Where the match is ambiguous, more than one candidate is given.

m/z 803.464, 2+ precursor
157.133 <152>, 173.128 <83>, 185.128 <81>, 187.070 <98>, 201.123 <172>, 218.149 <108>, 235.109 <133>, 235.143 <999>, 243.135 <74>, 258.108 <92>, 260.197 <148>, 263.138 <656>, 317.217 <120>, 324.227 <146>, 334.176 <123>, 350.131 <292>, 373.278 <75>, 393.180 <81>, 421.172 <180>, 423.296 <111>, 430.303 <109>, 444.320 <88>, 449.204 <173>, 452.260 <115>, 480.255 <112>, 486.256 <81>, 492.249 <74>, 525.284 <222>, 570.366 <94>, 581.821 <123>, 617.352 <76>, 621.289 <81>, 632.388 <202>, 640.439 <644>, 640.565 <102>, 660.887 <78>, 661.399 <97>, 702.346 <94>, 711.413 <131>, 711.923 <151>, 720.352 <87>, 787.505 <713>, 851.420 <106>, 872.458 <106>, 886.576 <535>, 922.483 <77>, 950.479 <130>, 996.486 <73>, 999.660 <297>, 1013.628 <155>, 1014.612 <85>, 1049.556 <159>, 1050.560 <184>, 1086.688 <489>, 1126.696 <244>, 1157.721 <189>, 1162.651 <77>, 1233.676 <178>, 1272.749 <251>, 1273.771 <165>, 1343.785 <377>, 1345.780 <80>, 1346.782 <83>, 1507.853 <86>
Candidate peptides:
#1 VYADASLVFPLLVAK	0.99
Mods: none
Calculated mass: 1604.9178 Da
Cleavages seen: 11 of 14
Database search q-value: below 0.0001
Protein match: Deoxyhypusine synthase (Dhps, G3HCV7)
Stretches of unproven order: V1-Y2, P10-L11, A14-K15
Peak annotations:
157.133 <152> (?), 173.128 <83> (?), 185.128 <81> (?), 187.070 <98> (int(AD)), 201.123 <172> (y2-NH3), 218.149 <108> (y2), 235.109 <133> (int(YA)), 235.143 <999> (a2), 243.135 <74> (?), 258.108 <92> (int(ADA)), 260.197 <148> (?), 263.138 <656> (b2), 317.217 <120> (y3), 324.227 <146> (int(PLL)), 334.176 <123> (b3), 350.131 <292> (int(YAD)), 373.278 <75> (?), 393.180 <81> (?), 421.172 <180> (int(YADA)), 423.296 <111> (int(PLLV)), 430.303 <109> (y4), 444.320 <88> (?), 449.204 <173> (b4), 452.260 <115> (?), 480.255 <112> (?), 486.256 <81> (?), 492.249 <74> (?), 525.284 <222> (?), 570.366 <94> (y11-H2O++), 581.821 <123> (?), 617.352 <76> (?), 621.289 <81> (?), 632.388 <202> (?), 640.439 <644> (y6), 640.565 <102> (?), 660.887 <78> (?), 661.399 <97> (?), 702.346 <94> (b7-H2O), 711.413 <131> (?), 711.923 <151> (?), 720.352 <87> (b7), 787.505 <713> (y7), 851.420 <106> (?), 872.458 <106> (?), 886.576 <535> (y8), 922.483 <77> (?), 950.479 <130> (?), 996.486 <73> (?), 999.660 <297> (y9), 1013.628 <155> (?), 1014.612 <85> (?), 1049.556 <159> (?), 1050.560 <184> (?), 1086.688 <489> (y10), 1126.696 <244> (?), 1157.721 <189> (y11), 1162.651 <77> (?), 1233.676 <178> (?), 1272.749 <251> (y12), 1273.771 <165> (?), 1343.785 <377> (y13), 1345.780 <80> (?), 1346.782 <83> (?), 1507.853 <86> (?)
Probable second peptide in the scan: ALTGHLEEVVLALLK (2+), giving 185.13 b2 | 260.20 y2 | 373.28 y3 | 444.32 y4 | 480.26 b5 | 851.42 b8 | 1013.63 y9 | 1049.56 b10 | 1233.68 b12

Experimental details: Source organism: Cricetulus griseus. Sample details: strain: CHO-K1 (monoclonal antibody producing); material: cells; medium: SFM-II; treatment: 37 °C (no shift). Proteolytic enzyme: trypsin. Which instrument and fragmentation? Orbitrap Eclipse and HCD.